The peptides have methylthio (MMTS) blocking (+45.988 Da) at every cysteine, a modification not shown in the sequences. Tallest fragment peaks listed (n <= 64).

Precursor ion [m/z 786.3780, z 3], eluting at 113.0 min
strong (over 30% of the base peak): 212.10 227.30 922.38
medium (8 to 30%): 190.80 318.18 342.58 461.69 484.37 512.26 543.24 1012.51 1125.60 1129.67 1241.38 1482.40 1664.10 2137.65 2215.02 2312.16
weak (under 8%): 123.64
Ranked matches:
1) DLELSHGFLLPNVPADIDCSR, probability 0.60
2) other, probability 0.40
Matched peaks:
  922.38 y8
  461.69 y8^2
  1012.51 b9
  1125.60 b10
  318.18 internal GFL

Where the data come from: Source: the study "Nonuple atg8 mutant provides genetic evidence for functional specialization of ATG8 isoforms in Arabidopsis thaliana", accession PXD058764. The sample was prepared from Arabidopsis thaliana. The enzyme used for digestion was trypsin. Which instrument and fragmentation? Orbitrap Exploris 480 and HCD.